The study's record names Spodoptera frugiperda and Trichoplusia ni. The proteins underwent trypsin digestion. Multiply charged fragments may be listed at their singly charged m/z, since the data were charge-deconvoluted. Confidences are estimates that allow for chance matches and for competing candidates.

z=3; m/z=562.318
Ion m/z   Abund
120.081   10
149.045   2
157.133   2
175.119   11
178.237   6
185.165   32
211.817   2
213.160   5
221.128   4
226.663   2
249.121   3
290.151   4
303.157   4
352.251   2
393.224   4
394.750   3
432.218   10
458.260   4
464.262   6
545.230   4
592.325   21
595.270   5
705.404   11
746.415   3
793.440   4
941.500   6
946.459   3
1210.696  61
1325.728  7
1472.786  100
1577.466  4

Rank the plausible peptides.
VIFDLRPADIIAADR
How sure: 99%

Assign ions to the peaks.
1472.79 → y13
1210.70 → y11
185.17 → a2
175.12 → y1
432.22 → y4
120.08 → imm(F)
1325.73 → y12
941.50 → y9
213.16 → b2
793.44 → y14 2+
290.15 → y2

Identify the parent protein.
Uncharacterized protein LOC113504249 (LOC113504249, A0A7E5WNC8, Trichoplusia ni), residues 2118 to 2132.

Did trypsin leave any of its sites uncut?
Count: 0.

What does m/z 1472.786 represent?
The peak at m/z 1472.786 is assigned to y13, which represents the last 13 residues (FDLRPADIIAADR), charge 1+.